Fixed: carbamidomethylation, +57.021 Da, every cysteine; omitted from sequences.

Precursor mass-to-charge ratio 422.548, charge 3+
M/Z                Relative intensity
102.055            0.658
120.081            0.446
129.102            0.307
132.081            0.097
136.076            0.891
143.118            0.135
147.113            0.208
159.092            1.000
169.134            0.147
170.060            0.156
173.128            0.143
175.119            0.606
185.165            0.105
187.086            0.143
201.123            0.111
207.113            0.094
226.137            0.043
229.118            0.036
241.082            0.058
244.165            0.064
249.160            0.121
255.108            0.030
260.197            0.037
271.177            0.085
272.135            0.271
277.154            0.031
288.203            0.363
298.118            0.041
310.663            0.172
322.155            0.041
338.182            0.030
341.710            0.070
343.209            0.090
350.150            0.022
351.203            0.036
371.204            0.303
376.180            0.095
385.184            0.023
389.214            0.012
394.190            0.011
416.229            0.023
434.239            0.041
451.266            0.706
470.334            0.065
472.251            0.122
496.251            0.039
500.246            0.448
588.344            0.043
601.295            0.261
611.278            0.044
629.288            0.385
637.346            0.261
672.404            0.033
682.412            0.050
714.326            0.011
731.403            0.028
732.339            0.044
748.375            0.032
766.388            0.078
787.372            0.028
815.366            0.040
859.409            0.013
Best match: RDVEEWYIR 99%
Modifications: none
Calculated mass: 1264.6200 Da
Backbone bonds with an ion: 7 of 8
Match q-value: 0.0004
Ion assignments: 175.119 [y1]; 288.203 [y2]; 451.266 [y3]; 226.137 [y3²⁺]; 637.346 [y4]; 766.388 [y5]; 272.135 [b2]; 371.204 [b3]; 500.246 [b4]; 629.288 [b5]; 815.366 [b6]; 271.177 [y2-NH3]; 434.239 [y3-NH3]; 310.663 [y4-NH3²⁺]; 748.375 [y5-H2O]; 255.108 [b2-NH3]; 611.278 [b5-H2O]; 343.209 [a3]; 472.251 [a4]; 601.295 [a5]; 787.372 [a6]; 201.123 [int(VE-CO)]; 229.118 [int(VE)]; 249.160 [int(YI-CO)]; 277.154 [int(YI)]; 322.155 [int(WY-CO)]; 350.150 [int(WY)]; 102.055 [E immonium]; 136.076 [Y immonium]; 159.092 [W immonium]

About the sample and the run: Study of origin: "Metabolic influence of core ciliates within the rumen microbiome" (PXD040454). Species: Capra hircus. Sample conditions: material: rumen fluid. Peptides were generated by digestion with trypsin. Instrument | Q Exactive HF.